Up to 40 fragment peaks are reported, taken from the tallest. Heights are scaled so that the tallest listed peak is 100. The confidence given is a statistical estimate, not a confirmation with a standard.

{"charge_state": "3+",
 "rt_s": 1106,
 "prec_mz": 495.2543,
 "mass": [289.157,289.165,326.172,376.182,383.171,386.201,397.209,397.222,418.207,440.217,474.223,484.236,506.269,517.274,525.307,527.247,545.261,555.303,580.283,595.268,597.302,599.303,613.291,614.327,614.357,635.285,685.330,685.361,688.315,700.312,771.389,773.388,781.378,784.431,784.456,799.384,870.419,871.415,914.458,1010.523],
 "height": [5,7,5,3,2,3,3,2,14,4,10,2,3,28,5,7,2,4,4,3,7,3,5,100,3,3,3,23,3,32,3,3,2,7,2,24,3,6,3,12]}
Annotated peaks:
mz,ion
614.327,y5
700.312,b6
517.274,y4
799.384,b7
685.361,y6
418.207,y3
1010.523,y9
474.223,b4
784.431,y7
289.165,y2
597.302,y5-NH3
326.172,internal-PEV
440.217,internal-PVEN
870.419,b8
771.389,a7
397.209,internal-PEVA
781.378,b7-H2O
484.236,b9^2
Match: SEEKPEVAPVENR, probability 0.99
Precursor mass error: +6.5 ppm
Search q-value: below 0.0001

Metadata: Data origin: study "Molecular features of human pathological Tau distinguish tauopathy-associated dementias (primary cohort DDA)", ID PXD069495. The analysed material came from Homo sapiens. Enzymatic digestion was performed using trypsin. Acquired on timsTOF Pro.